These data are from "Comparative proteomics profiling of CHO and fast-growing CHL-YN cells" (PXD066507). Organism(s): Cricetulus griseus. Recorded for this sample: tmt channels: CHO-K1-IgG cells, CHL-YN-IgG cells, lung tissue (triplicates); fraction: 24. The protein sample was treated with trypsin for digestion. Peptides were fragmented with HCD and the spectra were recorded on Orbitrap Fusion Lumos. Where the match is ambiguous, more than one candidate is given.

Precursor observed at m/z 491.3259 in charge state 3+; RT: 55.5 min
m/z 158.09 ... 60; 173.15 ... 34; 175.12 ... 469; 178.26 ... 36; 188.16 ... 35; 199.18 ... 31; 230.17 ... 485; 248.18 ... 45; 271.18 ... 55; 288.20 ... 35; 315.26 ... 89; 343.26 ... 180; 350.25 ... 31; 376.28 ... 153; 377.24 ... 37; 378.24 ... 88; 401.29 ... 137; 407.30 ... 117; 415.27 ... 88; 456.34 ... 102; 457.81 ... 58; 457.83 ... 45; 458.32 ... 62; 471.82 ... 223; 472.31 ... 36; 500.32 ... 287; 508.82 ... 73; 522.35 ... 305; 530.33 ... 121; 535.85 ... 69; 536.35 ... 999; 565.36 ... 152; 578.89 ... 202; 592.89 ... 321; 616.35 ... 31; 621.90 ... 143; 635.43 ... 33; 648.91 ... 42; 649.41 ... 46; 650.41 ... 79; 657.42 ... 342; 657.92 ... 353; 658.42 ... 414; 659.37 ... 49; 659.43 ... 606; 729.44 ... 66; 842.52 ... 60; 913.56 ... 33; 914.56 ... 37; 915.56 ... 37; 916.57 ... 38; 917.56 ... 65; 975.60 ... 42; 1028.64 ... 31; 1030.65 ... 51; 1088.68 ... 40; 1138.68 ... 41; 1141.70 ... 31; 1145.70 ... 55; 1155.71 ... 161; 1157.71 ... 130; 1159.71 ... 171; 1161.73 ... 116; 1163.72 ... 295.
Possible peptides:
  (+229.16)-LIK(+229.16)EELIR - firm
Mods: a TMT 6/10/11-plex tag on the N-terminus and a TMT 6/10/11-plex tag on K3
Formula: C62[13C]8H124N14[15N]2O17
Error: +1.3 ppm
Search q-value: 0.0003
Neutral mass: 1470.956 Da
Peak identities: b5++ = 536.35 | cleaved tag = 230.17 | y1 = 175.12 | b6++ = 592.89 | b4++ = 471.82 | b1 = 343.26 | y7++ = 565.36 | y3 = 401.29 | y4 = 530.33 | b3++ = 407.30 | b2 = 456.34 | a1 = 315.26 | y6++ = 508.82 | int. IK(+229.16)EE = 729.44 | y1-NH3 = 158.09 | y2-NH3 = 271.18 | y5 = 659.37 | y2 = 288.20 | int. K(+229.16)EE = 616.35